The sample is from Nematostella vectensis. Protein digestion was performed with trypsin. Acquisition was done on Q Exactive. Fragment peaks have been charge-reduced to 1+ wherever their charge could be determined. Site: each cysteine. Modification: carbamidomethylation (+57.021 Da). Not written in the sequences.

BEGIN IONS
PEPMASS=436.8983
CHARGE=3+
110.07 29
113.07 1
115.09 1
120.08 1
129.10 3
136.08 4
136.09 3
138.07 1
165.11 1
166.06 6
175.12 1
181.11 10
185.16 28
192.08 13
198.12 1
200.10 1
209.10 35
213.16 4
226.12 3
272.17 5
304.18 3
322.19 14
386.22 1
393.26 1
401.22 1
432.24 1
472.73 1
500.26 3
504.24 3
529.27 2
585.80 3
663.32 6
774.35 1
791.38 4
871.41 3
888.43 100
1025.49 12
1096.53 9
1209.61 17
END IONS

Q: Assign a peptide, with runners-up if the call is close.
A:
- VIAHPQYNNPR (0.99)

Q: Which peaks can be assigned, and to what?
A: immonium H at 110.07, immonium Y at 136.08, y1 at 175.12, internal-AH-28 at 181.11, a2 at 185.16, internal-PQ-28 at 198.12, internal-AH at 209.10, b2 at 213.16, internal-PQ at 226.12, y2 at 272.17, internal-IAH at 322.19, y3 at 386.22, y4 at 500.26, y5 at 663.32, y6-17 at 774.35, y6 at 791.38, y7-17 at 871.41, y7 at 888.43, y8 at 1025.49, y9 at 1096.53, y10 at 1209.61

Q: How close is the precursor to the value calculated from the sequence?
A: Theory gives m/z 436.8984; the error is then -0.3 ppm.